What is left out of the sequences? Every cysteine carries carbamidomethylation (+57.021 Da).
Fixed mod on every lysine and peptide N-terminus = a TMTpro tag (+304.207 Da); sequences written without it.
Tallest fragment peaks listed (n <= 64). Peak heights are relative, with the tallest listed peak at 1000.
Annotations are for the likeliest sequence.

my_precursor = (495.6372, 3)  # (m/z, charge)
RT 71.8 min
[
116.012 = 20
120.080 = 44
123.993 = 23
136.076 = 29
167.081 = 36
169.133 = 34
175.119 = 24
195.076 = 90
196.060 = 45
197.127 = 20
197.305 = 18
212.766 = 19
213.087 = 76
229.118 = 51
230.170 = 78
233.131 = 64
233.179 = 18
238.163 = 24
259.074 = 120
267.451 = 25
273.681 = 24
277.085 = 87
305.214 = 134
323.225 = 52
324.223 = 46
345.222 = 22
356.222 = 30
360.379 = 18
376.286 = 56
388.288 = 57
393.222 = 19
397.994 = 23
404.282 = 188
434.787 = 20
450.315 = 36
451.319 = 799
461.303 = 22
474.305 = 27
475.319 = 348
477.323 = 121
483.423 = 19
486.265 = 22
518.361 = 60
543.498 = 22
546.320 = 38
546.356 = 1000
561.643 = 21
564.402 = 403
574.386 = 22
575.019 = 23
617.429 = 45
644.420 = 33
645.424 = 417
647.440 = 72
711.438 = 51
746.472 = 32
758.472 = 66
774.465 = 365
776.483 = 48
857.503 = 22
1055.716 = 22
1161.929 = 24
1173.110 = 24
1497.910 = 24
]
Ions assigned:
451.319 → y1 +K
564.402 → y2 +L
711.438 → y3 +M[+15.9949]
356.222 → y3^2+
404.282 → b1 +V
475.319 → b2 +A
546.356 → b3 +A
645.424 → b4 +V
774.465 → b5 +E
647.440 → y3-CH4SO
324.223 → y3-CH4SO^2+
776.483 → y4-CH4SO
857.503 → b6-CH4SO
376.286 → a1
518.361 → a3
617.429 → a4
746.472 → a5
474.305 → p-CH4SO^3+
229.118 → int(VE)
259.074 → int(EM[+15.9949]-H2O)
277.085 → int(EM[+15.9949])
305.214 → cleaved tag
Proposed peptide: VAAVEM[+15.9949]LK (0.99)
Intensity explained: 75% | Bond coverage: 7 of 7 | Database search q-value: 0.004 | Protein match: Unconventional myosin-Id (MYO1D, O94832) | Position in protein: 804-811 | Taxon: Homo sapiens

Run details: The sample was sourced from Homo sapiens. Proteins were digested with trypsin. Instrument: Orbitrap Exploris 480; fragmentation: HCD.